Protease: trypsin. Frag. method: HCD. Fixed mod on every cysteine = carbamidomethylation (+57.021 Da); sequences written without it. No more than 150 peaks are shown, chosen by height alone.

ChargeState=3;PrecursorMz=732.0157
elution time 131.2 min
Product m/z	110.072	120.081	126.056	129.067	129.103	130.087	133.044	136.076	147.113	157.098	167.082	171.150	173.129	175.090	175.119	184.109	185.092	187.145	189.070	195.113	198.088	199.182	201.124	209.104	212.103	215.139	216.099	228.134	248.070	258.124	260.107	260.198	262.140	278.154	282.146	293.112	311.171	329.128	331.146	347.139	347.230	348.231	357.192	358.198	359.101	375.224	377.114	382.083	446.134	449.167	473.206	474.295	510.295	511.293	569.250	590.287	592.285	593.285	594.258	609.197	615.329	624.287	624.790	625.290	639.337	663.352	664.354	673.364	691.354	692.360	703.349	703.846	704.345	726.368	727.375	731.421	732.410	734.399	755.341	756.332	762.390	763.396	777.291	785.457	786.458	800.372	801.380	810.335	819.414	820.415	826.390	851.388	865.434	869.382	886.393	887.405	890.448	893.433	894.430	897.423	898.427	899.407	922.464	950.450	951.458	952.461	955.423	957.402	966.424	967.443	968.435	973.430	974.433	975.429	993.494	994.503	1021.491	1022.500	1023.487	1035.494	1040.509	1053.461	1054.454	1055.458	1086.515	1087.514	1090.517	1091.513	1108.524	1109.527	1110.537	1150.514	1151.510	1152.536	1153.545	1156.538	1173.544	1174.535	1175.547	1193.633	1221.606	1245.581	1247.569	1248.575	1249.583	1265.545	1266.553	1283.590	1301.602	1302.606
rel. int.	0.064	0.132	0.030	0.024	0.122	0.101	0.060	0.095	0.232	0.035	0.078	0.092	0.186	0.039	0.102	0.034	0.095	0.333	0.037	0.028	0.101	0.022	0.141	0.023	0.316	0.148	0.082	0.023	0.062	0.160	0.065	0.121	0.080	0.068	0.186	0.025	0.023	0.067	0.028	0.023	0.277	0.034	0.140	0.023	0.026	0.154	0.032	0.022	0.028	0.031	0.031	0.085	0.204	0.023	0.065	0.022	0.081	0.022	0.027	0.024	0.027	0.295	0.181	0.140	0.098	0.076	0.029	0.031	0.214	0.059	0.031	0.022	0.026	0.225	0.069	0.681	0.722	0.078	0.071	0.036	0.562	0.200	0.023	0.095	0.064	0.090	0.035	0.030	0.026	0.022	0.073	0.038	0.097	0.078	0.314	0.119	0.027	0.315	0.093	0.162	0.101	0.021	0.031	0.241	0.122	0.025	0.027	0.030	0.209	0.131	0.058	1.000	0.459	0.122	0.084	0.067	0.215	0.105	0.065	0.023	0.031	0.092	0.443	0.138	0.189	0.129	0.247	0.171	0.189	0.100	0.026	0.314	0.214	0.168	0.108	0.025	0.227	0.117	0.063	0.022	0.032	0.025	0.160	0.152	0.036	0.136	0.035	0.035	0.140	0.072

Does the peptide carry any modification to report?
No, there is none to report.

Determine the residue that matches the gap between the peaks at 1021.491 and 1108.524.
Gap: 87.033 | Match: serine (S) | Residue mass: 87.032

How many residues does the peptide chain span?
Its length is 20 residues.

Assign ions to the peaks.
y1 147.11
y2 260.20
y3 347.23
y4 510.30
y5 639.34
y6 726.37
y7 886.39
y8 973.43
y9 1086.52
y10 1173.54
y12 1301.60
b5 592.29
b6 691.35
b7 762.39
b8 893.43
b9 950.45
b10 1021.49
b11 1108.52
b12 1221.61
y1-H2O 129.10
y1-NH3 130.09
y8-H2O 955.42
y12-H2O 1283.59
b11-H2O 1090.52
a7 734.40
a8 865.43
a9 922.46
a10 993.49
GA internal 129.07
SL-CO internal 173.13
MG internal 189.07
GAS-H2O internal 198.09
SL internal 201.12
GAS internal 216.10
SC internal 248.07
AMG internal 260.11
EY internal 293.11
AMGA internal 331.15
MGAS internal 347.14
CSE-H2O internal 359.10
CSE internal 377.11
immonium F 120.08
immonium C(cam) 133.04
immonium Y 136.08
y3 isotope 348.23
y4 isotope 511.29
b5 isotope 593.29
b6 isotope 692.36
y6 isotope 727.38
b7 isotope 763.40
b8 isotope 894.43
b9 isotope 951.46
b9 2nd isotope 952.46
y8 isotope 974.43
y8 2nd isotope 975.43
a10 isotope 994.50
b10 isotope 1022.50
y9 isotope 1087.51
b11-H2O isotope 1091.51
b11 isotope 1109.53
b11 2nd isotope 1110.54
y12 isotope 1302.61

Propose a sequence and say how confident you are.
FRNSSVAMGASLSCSEYSLK [secure, 99%]

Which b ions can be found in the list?
b5, b6, b7, b8, b9, b10, b11 and b12.